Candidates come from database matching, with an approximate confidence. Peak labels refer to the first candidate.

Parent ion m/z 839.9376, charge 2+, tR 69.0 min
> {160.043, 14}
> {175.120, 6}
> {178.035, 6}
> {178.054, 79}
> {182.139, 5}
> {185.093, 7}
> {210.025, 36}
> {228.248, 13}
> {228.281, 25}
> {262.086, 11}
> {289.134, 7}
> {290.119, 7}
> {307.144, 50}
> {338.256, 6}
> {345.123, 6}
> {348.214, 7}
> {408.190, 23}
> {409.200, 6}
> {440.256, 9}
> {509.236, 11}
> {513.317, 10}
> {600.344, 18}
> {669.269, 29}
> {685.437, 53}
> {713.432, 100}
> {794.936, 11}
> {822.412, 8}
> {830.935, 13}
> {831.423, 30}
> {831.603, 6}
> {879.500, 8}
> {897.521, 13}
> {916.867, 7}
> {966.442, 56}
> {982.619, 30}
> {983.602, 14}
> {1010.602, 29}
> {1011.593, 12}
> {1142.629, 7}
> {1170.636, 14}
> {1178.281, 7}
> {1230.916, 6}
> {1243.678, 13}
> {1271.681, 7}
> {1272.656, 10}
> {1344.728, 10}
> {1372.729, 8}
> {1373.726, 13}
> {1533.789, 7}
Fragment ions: 307.14 y2, 408.19 y3, 509.24 y4, 669.27 y5, 966.44 y8, 513.32 b5, 600.34 b6, 713.43 b7, 897.52 b9, 1010.60 b10, 1170.64 b11, 1271.68 b12, 1372.73 b13, 289.13 y2-H2O, 290.12 y2-NH3, 348.21 b7-H2O^2, 879.50 b9-H2O, 440.26 b9-H2O^2, 685.44 a7, 1243.68 a12, 1344.73 a13, 830.94 precursor-H2O^2, 831.42 precursor-NH3^2, 185.09 int(PS), 262.09 int(C[Carbamidomethyl]T), 1373.73 b13 iso1
Match: RVSGISIPSIC[Carbamidomethyl]TTC[Carbamidomethyl]K (99%)
Modifications: carbamidomethylation on C11 and carbamidomethylation on C14
Formula: C69H123N21O23S2
Calculated mass: 1677.8542 Da
Mass error: +3.8 ppm
Explained intensity: 63%
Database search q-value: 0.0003
Neutral mass: 1677.861 Da
Residues whose order the peaks leave open: R1-I5, P8-S9, C14-K15

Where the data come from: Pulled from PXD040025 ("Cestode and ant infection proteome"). Sample: Temnothorax nylanderi. The proteins underwent trypsin digestion. Recorded with HCD fragmentation (instrument: Q Exactive HF).